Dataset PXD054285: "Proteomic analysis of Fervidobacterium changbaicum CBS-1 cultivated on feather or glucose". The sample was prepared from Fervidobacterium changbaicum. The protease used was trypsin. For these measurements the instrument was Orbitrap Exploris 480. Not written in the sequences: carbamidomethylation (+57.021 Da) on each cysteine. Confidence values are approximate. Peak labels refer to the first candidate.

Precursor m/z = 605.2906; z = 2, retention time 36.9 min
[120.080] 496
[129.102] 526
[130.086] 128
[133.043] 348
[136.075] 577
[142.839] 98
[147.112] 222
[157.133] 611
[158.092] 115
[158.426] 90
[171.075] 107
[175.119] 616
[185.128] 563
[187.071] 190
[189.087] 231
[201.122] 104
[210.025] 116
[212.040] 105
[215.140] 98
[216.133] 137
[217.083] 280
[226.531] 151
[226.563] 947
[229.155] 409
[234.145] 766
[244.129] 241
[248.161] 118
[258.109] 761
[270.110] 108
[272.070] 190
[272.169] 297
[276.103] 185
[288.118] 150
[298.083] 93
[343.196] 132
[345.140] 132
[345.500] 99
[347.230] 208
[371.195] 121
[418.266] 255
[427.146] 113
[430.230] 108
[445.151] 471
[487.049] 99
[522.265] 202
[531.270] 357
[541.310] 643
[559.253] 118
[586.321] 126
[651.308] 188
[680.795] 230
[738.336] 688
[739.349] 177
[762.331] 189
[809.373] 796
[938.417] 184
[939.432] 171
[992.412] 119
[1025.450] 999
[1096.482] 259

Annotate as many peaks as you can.
- 175.119: y1
- 522.265: y4
- 651.308: y5
- 738.336: y6
- 809.373: y7
- 938.417: y8
- 1025.450: y9
- 1096.482: y10
- 185.128: b2
- 158.092: y1-NH3
- 157.133: a2
- 270.110: int(ASE-H2O)
- 288.118: int(ASE)
- 120.080: imm F

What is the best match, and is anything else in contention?
LASEASEFAER
Conf.: very high
Alternatives: none found

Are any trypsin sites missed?
It has none.

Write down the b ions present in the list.
b2.

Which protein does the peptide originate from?
Methyl-accepting transducer domain-containing protein (CBS1_04925, A0AAE5XBG8), residues 544 to 554.

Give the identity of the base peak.
For m/z 1025.450, the assignment is y9: the last 9 residues (SEASEFAER), charge 1+.